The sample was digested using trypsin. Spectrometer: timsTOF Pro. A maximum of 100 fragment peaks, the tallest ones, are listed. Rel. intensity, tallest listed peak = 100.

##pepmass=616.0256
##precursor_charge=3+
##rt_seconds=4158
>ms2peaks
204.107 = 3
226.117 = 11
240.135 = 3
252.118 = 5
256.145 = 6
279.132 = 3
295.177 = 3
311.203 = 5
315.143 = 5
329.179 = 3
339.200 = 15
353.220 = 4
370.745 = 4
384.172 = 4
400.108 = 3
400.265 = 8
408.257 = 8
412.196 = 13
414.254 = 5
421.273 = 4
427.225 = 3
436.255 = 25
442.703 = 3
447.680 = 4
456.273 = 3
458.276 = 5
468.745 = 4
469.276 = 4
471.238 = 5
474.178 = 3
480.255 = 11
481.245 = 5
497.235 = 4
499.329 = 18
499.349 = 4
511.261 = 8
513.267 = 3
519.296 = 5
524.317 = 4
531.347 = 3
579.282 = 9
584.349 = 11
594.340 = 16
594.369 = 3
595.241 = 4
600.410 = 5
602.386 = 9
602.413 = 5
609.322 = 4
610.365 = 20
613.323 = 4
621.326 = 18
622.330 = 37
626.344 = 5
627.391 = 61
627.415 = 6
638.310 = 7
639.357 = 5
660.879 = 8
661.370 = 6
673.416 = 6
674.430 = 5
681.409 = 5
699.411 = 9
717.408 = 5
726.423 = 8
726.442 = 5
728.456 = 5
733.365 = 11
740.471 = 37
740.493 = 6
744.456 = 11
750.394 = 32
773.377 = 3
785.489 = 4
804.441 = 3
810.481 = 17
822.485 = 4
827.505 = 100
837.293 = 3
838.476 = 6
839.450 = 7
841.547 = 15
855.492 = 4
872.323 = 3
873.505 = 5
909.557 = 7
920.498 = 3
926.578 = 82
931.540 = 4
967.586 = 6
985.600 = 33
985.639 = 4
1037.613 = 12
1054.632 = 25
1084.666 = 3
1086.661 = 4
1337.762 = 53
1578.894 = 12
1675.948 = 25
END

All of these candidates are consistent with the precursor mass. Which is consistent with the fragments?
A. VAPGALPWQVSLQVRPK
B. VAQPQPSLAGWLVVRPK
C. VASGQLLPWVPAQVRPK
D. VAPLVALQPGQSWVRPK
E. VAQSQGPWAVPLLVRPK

A, i.e. VAPGALPWQVSLQVRPK.

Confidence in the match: very strong, 99%
Labelled peaks: 226.117 -> internal APG | 315.143 -> internal WQ | 329.179 -> internal SLQ | 339.200 -> internal PGAL | 370.745 -> y6 2+ | 400.265 -> y3 | 412.196 -> internal PWQ | 414.254 -> y7 2+ | 436.255 -> internal PGALP | 499.329 -> y4 | 511.261 -> internal PWQV | 519.296 -> y9-NH3 2+ | 610.365 -> prec-NH3 3+ | 622.330 -> internal PGALPW | 627.391 -> y5 | 660.879 -> y11-NH3 2+ | 717.408 -> y12-NH3 2+ | 740.471 -> y6 | 810.481 -> y7-NH3 | 827.505 -> y7 | 838.476 -> y15 2+ | 909.557 -> y8-NH3 | 920.498 -> b9 | 926.578 -> y8 | 1037.613 -> y9-NH3 | 1054.632 -> y9 | 1337.762 -> y11 | 1578.894 -> y14 | 1675.948 -> y15